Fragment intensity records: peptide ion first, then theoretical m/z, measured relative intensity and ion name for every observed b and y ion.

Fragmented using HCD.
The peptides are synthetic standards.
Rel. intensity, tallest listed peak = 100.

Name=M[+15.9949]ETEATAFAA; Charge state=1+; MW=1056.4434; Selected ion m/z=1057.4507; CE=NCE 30
#mass/charge INTENSITY assignment
277.085 100 b(2)
378.133 49 b(3)
507.176 46 b(4)
578.213 38 b(5)
750.297 33 b(7)
679.260 19 b(6)
897.366 11 b(8)

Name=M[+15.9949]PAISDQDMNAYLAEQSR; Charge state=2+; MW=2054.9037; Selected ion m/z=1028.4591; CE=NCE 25
#mass/charge INTENSITY assignment
1627.702 100 y(14)
590.289 62 y(5)
429.217 60 b(4)
866.437 48 y(7)
316.133 46 b(3)
703.373 39 y(6)
245.095 38 b(2)
1540.670 38 y(13)
519.252 35 y(4)
1297.584 35 y(11)
390.210 34 y(3)
937.474 32 y(8)
1051.517 30 y(9)
1182.557 27 y(10)
631.276 22 b(6)
1425.643 22 y(12)
1740.786 21 y(15)
1190.482 17 b(11)
954.941 16 y(17)++
175.119 15 y(1)
262.151 15 y(2)
1466.629 15 b(13)
516.249 14 b(5)
759.334 12 b(7)
906.415 11 y(16)++
874.361 8 b(8)

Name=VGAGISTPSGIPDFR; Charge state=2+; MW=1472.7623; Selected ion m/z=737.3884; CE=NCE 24
#mass/charge INTENSITY assignment
888.457 100 y(8)
1076.537 66 y(10)
534.267 46 y(4)
322.187 33 y(2)
398.240 27 b(5)
989.505 21 y(9)
285.156 14 b(4)
940.510 12 b(11)
586.320 11 b(7)
1152.589 5 b(13)
437.214 4 y(3)
444.732 4 y(8)++
704.373 4 y(6)
791.405 4 y(7)
1189.621 4 y(11)
157.097 3 b(2)
485.272 3 b(6)
687.854 3 y(14)++
1246.643 3 y(12)
175.119 2 y(1)
228.134 2 b(3)
495.256 2 y(9)++
623.825 2 y(12)++
647.351 2 y(5)
659.344 2 y(13)++
827.426 2 b(10)

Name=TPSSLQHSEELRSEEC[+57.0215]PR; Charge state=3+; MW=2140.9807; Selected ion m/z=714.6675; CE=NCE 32
#mass/charge INTENSITY assignment
972.447 100 y(16)++
764.844 95 y(12)++
828.873 71 y(13)++
928.931 51 y(15)++
523.756 46 y(8)++
696.315 38 y(11)++
885.415 35 y(14)++
199.108 24 b(2)
588.277 13 y(9)++
432.202 11 y(3)
561.245 11 y(4)
1020.974 11 y(17)++
373.172 10 b(4)
614.314 10 b(6)
1096.491 8 b(10)
286.140 6 b(3)
486.256 6 b(5)
777.320 6 y(6)
272.172 5 y(2)
652.799 5 y(10)++
683.341 5 b(12)++
751.373 5 b(7)
175.119 3 y(1)
690.288 2 y(5)

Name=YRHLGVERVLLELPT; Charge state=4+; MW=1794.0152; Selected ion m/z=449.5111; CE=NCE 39
#mass/charge INTENSITY assignment
612.354 100 b(10)++
733.417 81 b(12)++
217.118 77 y(2)
668.896 63 b(11)++
506.278 52 b(8)++
320.172 39 b(2)
555.812 38 b(9)++
457.231 35 b(3)
337.854 21 b(8)+++
408.572 17 b(10)+++
613.361 15 y(11)++
669.903 13 y(12)++
370.877 12 b(9)+++
120.066 7 y(1)
229.119 7 b(3)++
627.336 7 b(5)
855.447 7 b(7)
314.172 5 b(5)++
428.227 5 b(7)++
570.315 5 b(4)
726.405 4 b(6)
363.706 3 b(6)++
285.661 2 b(4)++
446.266 2 b(11)+++
1223.701 1 b(10)

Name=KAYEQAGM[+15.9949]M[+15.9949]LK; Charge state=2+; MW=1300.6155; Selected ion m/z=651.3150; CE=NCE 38
#mass/charge INTENSITY assignment
147.113 100 y(1)
200.139 87 b(2)
748.362 87 b(7)
260.197 80 y(2)
611.289 73 y(5)
407.232 67 y(3)
363.203 60 b(3)
346.174 40 b(6)++
895.398 40 b(8)
939.427 40 y(8)
492.245 33 b(4)
620.304 33 b(5)
810.385 33 y(7)
374.685 27 b(7)++
691.341 27 b(6)
1102.491 27 y(9)
1173.528 27 y(10)
448.203 20 b(8)++
310.656 7 b(5)++
1042.433 7 b(9)

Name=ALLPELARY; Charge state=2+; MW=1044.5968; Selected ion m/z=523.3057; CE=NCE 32
#mass/charge INTENSITY assignment
748.399 100 y(6)
374.703 94 y(6)++
185.128 51 b(2)
431.245 16 y(7)++
522.303 12 y(4)
651.346 11 y(5)
861.483 10 y(7)
298.213 8 b(3)
182.081 4 y(1)
409.219 4 y(3)
338.182 1 y(2)

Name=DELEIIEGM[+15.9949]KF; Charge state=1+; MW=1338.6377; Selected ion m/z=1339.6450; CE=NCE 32
#mass/charge INTENSITY assignment
487.203 100 b(4)
600.288 52 b(5)
358.161 41 b(3)
245.077 31 b(2)
294.181 19 y(2)
498.238 19 y(4)
740.365 14 y(6)
627.281 13 y(5)
713.372 12 b(6)
853.449 8 y(7)
441.217 7 y(3)
899.436 6 b(8)
842.414 5 b(7)
982.491 5 y(8)

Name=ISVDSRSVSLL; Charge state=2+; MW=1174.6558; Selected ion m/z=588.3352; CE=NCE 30
#mass/charge INTENSITY assignment
1062.579 100 y(10)
201.123 87 b(2)
931.484 87 b(9)
975.547 80 y(9)
876.479 78 y(8)
1044.568 45 b(10)
761.452 43 y(7)
844.452 42 b(8)
132.102 30 y(1)
245.186 30 y(2)
466.246 15 b(9)++
745.384 12 b(7)
332.218 5 y(3)
415.219 5 b(4)
422.730 5 b(8)++
658.352 5 b(6)
674.420 5 y(6)
373.196 3 b(7)++
488.277 3 y(9)++
522.788 3 b(10)++
300.192 2 b(3)